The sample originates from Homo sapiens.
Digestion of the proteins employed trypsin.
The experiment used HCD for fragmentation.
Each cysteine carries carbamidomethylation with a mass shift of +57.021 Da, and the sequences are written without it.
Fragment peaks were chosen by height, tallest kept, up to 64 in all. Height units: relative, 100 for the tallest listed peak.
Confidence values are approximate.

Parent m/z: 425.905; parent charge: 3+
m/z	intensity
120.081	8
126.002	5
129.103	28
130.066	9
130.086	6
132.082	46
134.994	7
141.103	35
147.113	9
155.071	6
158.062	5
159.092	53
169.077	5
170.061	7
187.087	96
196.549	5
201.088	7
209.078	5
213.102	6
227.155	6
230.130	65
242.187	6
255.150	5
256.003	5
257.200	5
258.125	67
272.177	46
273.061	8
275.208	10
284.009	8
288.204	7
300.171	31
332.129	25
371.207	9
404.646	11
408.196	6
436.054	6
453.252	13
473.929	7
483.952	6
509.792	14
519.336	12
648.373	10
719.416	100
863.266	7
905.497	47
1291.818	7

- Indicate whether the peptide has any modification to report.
  No reportable modification.

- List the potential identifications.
    AWLWAEMLKK	0.99

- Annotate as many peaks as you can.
  719.42 is y6+, 258.13 is b2+, 230.13 is a2+, 159.09 is imm W, 905.50 is y7+, 272.18 is int(WL-CO), 300.17 is int(WL), 129.10 is y1-H2O+, 332.13 is int(AEM), 509.79 is y8++, 453.25 is y7++, 519.34 is y4+, 648.37 is y5+, 275.21 is y2+, 371.21 is b3+, 147.11 is y1+, 201.09 is int(AE), 130.09 is y1-NH3+, 242.19 is int(LK), 257.20 is y2-H2O+